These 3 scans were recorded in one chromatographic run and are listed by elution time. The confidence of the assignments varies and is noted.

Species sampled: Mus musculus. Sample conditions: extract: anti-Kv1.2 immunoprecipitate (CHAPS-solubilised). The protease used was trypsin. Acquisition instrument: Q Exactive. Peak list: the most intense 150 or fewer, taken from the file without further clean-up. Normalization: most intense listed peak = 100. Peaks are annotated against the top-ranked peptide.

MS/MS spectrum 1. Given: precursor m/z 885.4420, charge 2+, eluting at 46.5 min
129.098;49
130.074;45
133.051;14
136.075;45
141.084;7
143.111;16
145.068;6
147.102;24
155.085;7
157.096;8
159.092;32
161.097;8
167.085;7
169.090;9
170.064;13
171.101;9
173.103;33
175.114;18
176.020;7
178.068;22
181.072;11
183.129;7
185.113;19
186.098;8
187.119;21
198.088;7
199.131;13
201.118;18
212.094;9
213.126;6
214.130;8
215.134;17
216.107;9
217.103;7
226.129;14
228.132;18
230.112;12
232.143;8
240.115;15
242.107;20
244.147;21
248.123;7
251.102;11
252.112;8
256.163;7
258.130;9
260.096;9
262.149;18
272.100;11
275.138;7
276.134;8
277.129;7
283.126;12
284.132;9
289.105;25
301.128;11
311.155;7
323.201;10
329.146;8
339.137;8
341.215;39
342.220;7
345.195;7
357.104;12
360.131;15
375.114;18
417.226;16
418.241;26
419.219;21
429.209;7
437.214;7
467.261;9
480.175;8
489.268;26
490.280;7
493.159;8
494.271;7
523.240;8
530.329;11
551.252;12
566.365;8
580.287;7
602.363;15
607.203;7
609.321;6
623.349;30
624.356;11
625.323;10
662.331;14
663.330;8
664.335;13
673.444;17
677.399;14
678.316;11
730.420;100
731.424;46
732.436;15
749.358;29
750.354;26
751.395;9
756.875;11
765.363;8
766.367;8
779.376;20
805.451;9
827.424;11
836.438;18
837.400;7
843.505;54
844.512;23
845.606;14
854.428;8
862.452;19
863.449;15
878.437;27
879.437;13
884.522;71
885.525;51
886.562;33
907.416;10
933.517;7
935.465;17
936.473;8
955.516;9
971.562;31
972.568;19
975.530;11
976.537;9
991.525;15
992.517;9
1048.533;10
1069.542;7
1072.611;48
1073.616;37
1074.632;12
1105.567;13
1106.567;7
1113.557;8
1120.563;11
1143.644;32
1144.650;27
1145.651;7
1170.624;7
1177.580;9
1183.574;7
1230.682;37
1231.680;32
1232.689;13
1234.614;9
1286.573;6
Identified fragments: [(878.437, "b(8)+"), (779.376, "b(7)+"), (991.525, "b(9)+"), (879.437, "b(8)+ 13C"), (664.335, "b(6)+"), (551.252, "b(5)+"), (1120.563, "b(10)+"), (1177.580, "b(11)+"), (1234.614, "b(12)+"), (580.287, "b(11)-H2O++"), (437.214, "b(4)+")]
Proposed peptides:
1. LGEHNIDVLEGGEQFI [0.70]
2. something unlisted [0.30]

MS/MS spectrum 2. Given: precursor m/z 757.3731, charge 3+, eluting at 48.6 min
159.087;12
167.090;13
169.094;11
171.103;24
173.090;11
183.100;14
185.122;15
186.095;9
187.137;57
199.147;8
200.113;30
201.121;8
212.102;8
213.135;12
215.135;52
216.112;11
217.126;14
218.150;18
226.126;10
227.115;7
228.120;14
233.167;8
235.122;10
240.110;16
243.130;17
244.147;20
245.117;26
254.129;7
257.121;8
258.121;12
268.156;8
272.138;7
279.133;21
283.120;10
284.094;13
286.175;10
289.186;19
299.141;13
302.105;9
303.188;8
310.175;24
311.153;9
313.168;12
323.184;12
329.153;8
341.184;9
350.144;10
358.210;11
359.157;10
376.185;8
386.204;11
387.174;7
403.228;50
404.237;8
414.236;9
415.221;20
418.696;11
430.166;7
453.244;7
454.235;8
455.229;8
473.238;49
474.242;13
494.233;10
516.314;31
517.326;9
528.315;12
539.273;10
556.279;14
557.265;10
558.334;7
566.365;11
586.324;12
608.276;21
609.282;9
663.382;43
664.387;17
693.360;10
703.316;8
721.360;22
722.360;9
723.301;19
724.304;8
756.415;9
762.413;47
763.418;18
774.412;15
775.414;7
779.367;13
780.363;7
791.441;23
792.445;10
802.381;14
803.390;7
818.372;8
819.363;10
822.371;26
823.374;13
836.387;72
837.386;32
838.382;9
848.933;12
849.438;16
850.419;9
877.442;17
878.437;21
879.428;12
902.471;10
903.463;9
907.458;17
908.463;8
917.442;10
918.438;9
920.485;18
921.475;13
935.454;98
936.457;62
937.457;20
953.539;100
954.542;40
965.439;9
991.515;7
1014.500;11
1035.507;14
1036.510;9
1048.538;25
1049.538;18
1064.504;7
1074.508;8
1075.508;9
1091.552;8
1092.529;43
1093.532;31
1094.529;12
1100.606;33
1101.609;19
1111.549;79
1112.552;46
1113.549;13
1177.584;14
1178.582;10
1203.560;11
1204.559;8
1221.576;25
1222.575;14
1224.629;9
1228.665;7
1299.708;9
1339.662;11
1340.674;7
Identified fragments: [(935.454, "b(8)+"), (836.387, "b(7)+"), (936.457, "b(8)+ 13C"), (837.386, "b(7)+ 13C"), (1048.538, "b(9)+"), (721.360, "b(6)+"), (608.276, "b(5)+"), (937.457, "b(8)+ 13C2"), (1049.538, "b(9)+ 13C"), (907.458, "a(8)+"), (1177.584, "b(10)+"), (418.696, "b(7)++"), (494.233, "b(4)+"), (693.360, "a(6)+"), (917.442, "b(8)-H2O+"), (1178.582, "b(10)+ 13C"), (819.363, "b(7)-NH3+"), (1075.508, "y(10)-H2O+"), (722.360, "b(6)+ 13C"), (918.438, "b(8)-H2O+ 13C"), (609.282, "b(5)+ 13C"), (850.419, "y(7)+"), (818.372, "b(7)-H2O+"), (908.463, "a(8)+ 13C")]
Proposed peptides:
1. LGEH[Carbamidomethyl]NIDVLEGGEQFIDAEK [0.15]
2. LGE[Carbamidomethyl]HNIDVLEGGEQFIDAEK [0.15]
3. [Carbamidomethyl]-LGEHNIDVLEGGEQFIDAEK [0.10]
4. something unlisted [0.60]
The doubt is over which residue is modified.

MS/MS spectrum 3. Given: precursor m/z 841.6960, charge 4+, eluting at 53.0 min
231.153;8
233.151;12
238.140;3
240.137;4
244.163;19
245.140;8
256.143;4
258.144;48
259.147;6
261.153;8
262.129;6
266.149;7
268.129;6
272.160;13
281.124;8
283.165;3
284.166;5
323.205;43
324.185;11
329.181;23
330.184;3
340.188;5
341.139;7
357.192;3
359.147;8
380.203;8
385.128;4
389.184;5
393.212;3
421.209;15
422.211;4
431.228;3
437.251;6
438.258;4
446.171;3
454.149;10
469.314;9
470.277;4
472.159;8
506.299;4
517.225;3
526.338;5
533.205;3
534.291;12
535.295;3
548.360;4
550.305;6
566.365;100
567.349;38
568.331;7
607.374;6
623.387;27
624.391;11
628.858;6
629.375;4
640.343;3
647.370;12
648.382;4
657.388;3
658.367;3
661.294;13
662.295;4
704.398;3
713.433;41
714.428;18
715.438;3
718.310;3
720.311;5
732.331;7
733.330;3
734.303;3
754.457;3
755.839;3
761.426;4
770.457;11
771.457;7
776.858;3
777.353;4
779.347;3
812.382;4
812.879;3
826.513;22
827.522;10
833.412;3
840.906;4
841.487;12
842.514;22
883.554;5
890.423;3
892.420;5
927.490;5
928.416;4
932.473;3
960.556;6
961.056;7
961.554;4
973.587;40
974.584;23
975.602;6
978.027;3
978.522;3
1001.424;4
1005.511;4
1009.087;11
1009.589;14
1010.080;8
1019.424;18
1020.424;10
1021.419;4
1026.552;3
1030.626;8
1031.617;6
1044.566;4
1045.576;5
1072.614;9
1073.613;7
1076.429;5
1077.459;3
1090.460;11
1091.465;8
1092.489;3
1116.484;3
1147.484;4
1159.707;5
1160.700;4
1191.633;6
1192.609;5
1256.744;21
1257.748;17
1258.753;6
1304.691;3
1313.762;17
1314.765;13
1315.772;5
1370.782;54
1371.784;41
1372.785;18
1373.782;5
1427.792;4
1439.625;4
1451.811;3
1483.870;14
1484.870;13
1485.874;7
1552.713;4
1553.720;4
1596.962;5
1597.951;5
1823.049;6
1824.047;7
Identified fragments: [(566.365, "y(5)+"), (1370.782, "y(13)+"), (258.144, "b(2)+"), (1371.784, "y(13)+ 13C"), (713.433, "y(6)+"), (973.587, "y(8)+"), (329.181, "b(3)+"), (974.584, "y(8)+ 13C"), (826.513, "y(7)+"), (1256.744, "y(11)+"), (244.163, "y(2)+"), (1372.785, "y(13)+ 13C2"), (1257.748, "y(11)+ 13C"), (1313.762, "y(12)+"), (421.209, "internal-PPPE"), (1483.870, "y(14)+"), (1009.589, "y(19)++ 13C"), (1314.765, "y(12)+ 13C"), (1484.870, "y(14)+ 13C"), (661.294, "internal-PSTC[Carbamidomethyl]SK"), (534.291, "internal-PPPEL"), (1009.087, "y(19)++"), (827.522, "y(7)+ 13C"), (469.314, "y(4)+"), (1824.047, "y(17)+ 13C"), (961.056, "y(18)++ 13C"), (1485.874, "y(14)+ 13C2"), (960.556, "y(18)++"), (1258.753, "y(11)+ 13C2"), (1823.049, "y(17)+"), (259.147, "b(2)+ 13C"), (1315.772, "y(12)+ 13C2"), (340.188, "internal-PEL"), (1596.962, "y(15)+"), (1373.782, "y(13)+ 13C3"), (662.295, "internal-PSTC[Carbamidomethyl]SK 13C"), (961.554, "y(18)++ 13C2"), (240.137, "b(2)-H2O+"), (470.277, "internal-FPPK"), (422.211, "internal-PPPE 13C"), (648.382, "y(12)-H2O++"), (446.171, "internal-PSTC[Carbamidomethyl]"), (657.388, "y(12)++"), (330.184, "b(3)+ 13C"), (535.295, "internal-PPPEL 13C"), (533.205, "internal-PSTC[Carbamidomethyl]S"), (431.228, "internal-PSVF")]
Proposed peptides:
1. [Carbamidomethyl]-TVAPSTC[Carbamidomethyl]SKPTC[Carbamidomethyl]PPPELLGGPSVFIFPPKPK [0.65]
2. something unlisted [0.35]